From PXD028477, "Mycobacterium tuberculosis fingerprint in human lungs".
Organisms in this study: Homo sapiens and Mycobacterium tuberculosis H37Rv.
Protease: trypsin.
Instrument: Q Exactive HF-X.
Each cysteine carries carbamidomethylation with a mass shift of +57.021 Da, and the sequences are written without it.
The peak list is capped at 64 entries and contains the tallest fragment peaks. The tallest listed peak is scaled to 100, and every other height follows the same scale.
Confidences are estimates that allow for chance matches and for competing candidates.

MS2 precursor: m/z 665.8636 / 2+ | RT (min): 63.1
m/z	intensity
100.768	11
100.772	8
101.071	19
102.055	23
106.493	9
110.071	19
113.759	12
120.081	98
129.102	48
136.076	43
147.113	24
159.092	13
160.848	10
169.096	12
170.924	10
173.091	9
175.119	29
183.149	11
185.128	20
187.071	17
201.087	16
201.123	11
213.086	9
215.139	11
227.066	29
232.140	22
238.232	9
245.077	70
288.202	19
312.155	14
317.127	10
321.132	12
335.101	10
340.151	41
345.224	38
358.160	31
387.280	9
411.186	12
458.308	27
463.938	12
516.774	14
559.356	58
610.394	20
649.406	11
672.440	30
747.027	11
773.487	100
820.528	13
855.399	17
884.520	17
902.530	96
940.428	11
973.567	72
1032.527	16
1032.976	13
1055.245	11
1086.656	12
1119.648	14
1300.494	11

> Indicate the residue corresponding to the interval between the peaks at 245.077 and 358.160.
Taking the difference yields 113.083, in agreement with leucine or isoleucine (L/I), residue mass 113.084.

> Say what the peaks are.
175.119: y(1)+ +R
232.140: y(2)+ +G
345.224: y(3)+ +L
458.308: y(4)+ +I
559.356: y(5)+ +T
672.440: y(6)+ +L
773.487: y(7)+ +T
902.530: y(8)+ +E
973.567: y(9)+ +A
1086.656: y(10)+ +L
245.077: b(2)+ +ED
358.160: b(3)+ +L
884.520: y(8)-H2O+
227.066: b(2)-H2O+
340.151: b(3)-H2O+
411.186: b(4)-H2O+
102.055: a(1)+
173.091: internal AE-CO
185.128: internal LA
201.087: internal AE
215.139: internal TL

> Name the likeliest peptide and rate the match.
EDLAETLTILGR (near certain, 99%)